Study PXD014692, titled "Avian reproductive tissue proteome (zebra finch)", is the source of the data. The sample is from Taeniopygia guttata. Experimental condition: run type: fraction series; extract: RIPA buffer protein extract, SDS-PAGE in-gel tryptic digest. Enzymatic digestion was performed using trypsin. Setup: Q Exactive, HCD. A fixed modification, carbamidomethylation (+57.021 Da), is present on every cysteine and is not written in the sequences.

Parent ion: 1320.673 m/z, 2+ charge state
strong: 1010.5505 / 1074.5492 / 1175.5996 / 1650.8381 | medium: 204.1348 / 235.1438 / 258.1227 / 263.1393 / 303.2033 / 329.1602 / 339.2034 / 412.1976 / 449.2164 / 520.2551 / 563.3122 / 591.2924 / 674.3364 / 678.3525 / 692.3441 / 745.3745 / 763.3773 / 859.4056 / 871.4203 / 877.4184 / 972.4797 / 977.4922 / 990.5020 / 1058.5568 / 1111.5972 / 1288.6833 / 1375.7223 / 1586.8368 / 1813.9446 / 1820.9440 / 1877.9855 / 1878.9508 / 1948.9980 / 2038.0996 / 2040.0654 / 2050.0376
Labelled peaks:
204.13 y2 +GK
303.20 y3 +V
678.35 y6 +DM(ox)I
977.49 y9 +GEI
1074.55 y10 +P
1175.60 y11 +T
1288.68 y12 +I
1375.72 y13 +S
1650.84 y15 +FQ
1820.94 y17 +GI
1877.99 y18 +G
1949.00 y19 +A
2050.04 y20 +T
263.14 b2 +YV
449.22 b3 +W
520.26 b4 +A
591.29 b5 +A
692.34 b6 +T
763.38 b7 +A
877.42 b9 +GG
990.50 b10 +I
1010.55 y10-CH4SO
1111.60 y11-CH4SO
1586.84 y15-CH4SO
674.34 b6-H2O
745.37 b7-H2O
859.41 b9-H2O
972.48 b10-H2O
235.14 a2
258.12 int. WA
329.16 int. WAA
Best candidate: YVWAATAGGIFQSITPGEIDM(ox)IVGK [99%]
Monoisotopic mass: 2639.3305 Da; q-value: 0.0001; Organism: Taeniopygia guttata; Residues whose order the peaks leave open: Y1-V2, F11-Q12, G17-I19, D20-I22, G24-K25